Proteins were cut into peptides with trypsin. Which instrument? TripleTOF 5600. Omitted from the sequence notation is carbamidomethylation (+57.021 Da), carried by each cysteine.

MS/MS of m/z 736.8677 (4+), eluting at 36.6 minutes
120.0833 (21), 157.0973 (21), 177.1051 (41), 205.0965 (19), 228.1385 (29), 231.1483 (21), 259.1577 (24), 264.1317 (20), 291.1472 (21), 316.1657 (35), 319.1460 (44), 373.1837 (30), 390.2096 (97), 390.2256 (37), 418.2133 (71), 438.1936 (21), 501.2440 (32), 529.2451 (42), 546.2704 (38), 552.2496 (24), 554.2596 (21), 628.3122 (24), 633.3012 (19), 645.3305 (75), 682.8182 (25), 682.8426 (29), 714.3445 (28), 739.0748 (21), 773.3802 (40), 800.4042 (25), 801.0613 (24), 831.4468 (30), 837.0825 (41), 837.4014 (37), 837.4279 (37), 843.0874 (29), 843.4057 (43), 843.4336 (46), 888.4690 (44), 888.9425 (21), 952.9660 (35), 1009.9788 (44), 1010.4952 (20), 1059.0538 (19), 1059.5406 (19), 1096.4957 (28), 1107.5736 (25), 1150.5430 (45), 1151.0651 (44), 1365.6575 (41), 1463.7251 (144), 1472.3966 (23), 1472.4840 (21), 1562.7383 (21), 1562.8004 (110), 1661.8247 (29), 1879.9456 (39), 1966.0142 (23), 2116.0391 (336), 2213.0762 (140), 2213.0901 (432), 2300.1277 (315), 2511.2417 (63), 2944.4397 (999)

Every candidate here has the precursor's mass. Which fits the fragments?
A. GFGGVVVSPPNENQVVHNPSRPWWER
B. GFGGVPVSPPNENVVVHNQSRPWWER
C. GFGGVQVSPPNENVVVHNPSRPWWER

GFGGVQVSPPNENVVVHNPSRPWWER, labeled C. In terms of matched b and y ions, the counts are 9 for A, 5 for B and 17 for C.

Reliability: very strong
Fragment ions: 120.0833 [immonium F] | 157.0973 [int GV] | 177.1051 [a2] | 205.0965 [b2] | 291.1472 [a4] | 319.1460 [b4] | 418.2133 [b5] | 529.2451 [b6-NH3] | 546.2704 [b6] | 554.2596 [int PNENV] | 628.3122 [b7-NH3] | 645.3305 [b7] | 682.8426 [y10²⁺] | 714.3445 [b8-H2O] | 773.3802 [y5] | 800.4042 [y20³⁺] | 831.4468 [y13²⁺] | 843.0874 [y21³⁺] | 888.4690 [y14²⁺] | 952.9660 [y15²⁺] | 1365.6575 [b14-NH3] | 1463.7251 [y11] | 1562.8004 [y12] | 2116.0391 [y17] | 2213.0901 [y18] | 2300.1277 [y19] | 2944.4397 [prec]